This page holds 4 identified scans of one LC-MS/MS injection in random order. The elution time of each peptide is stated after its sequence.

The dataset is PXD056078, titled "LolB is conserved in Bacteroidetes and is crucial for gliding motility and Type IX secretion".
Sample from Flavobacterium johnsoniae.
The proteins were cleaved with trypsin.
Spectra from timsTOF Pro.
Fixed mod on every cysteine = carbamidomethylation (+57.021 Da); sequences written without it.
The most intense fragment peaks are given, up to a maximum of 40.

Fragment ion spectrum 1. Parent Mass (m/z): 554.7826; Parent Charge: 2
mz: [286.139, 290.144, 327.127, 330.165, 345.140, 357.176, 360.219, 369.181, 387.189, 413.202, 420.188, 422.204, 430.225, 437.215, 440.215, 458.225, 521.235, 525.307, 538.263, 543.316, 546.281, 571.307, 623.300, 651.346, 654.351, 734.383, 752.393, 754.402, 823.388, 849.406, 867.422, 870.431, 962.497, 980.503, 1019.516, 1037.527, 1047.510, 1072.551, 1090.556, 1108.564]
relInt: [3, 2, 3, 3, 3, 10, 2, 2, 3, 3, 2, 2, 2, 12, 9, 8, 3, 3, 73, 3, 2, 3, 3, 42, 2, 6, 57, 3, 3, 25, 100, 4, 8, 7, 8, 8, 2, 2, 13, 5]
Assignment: AGIDTITFDR
Probability: 99%
Identified fragments:
GID internal	286.14
y2	290.14
IDT internal	330.17
b4	357.18
GIDT internal	387.19
y3-NH3	420.19
y3	437.22
b5-H2O	440.22
b5	458.23
y4-NH3	521.24
y4	538.26
a6	543.32
b6	571.31
y5	651.35
b7-H2O	654.35
y6-H2O	734.38
y6	752.39
y7-H2O	849.41
y7	867.42
y8-H2O	962.50
y8	980.50
y9-H2O	1019.52
y9	1037.53
precursor	1108.56
tR = 33.7 min

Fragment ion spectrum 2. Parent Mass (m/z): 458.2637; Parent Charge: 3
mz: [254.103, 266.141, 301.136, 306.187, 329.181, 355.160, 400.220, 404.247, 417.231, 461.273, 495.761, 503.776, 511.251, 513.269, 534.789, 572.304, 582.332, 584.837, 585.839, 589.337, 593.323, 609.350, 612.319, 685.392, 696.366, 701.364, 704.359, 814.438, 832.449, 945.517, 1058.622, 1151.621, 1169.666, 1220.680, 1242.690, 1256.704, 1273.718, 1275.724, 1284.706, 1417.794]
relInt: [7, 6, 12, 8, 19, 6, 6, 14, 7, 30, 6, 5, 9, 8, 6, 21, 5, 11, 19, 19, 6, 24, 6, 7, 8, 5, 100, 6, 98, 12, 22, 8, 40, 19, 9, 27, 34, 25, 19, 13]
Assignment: VSQILKDQGVTGK
Probability: 99%
Identified fragments:
SQI internal	329.18
y4	404.25
y5	461.27
y6-NH3	572.30
y11-H2O(2+)	584.84
y6	589.34
y7	704.36
y8-H2O	814.44
y8	832.45
y10	1058.62
b11-H2O	1151.62
b11	1169.67
y12-NH3	1256.70
y12	1273.72
tR = 18.9 min

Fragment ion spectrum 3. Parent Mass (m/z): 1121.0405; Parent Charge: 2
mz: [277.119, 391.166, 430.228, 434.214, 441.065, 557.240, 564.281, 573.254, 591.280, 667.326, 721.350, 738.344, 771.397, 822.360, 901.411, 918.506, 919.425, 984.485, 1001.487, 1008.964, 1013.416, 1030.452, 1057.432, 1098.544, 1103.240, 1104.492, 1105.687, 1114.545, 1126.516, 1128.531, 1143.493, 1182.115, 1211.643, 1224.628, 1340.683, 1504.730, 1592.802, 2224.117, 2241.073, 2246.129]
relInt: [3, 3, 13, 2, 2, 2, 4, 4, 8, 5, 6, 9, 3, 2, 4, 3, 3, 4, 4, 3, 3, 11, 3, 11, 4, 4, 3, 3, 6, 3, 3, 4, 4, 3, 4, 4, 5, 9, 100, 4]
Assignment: FENSLFYELPTENINPDAK
Probability: 99%
Identified fragments:
b2	277.12
b3	391.17
y4	430.23
b5	591.28
b6	738.34
y7	771.40
b7	901.41
y9	1001.49
b8-NH3	1013.42
b8	1030.45
y10	1098.54
b9-NH3	1126.52
y11	1211.64
y12	1340.68
precursor	2241.07
tR = 48.4 min

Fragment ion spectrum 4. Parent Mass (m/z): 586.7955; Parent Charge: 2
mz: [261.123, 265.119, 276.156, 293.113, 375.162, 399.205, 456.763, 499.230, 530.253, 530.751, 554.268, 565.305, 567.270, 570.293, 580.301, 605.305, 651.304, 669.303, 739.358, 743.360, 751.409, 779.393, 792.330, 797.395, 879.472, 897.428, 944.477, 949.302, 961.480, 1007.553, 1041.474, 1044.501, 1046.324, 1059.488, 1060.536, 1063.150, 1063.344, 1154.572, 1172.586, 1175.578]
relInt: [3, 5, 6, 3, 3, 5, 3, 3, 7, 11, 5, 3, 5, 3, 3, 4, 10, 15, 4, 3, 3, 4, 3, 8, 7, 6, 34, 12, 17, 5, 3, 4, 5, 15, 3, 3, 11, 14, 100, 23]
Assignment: IDFKTEYEK
Probability: 99%
Identified fragments:
y2	276.16
y6(2+)	399.21
y8(2+)	530.25
y5-H2O	651.30
y5	669.30
y6-H2O	779.39
y6	797.40
b7	897.43
y7	944.48
y8-H2O	1041.47
y8	1059.49
tR = 21.8 min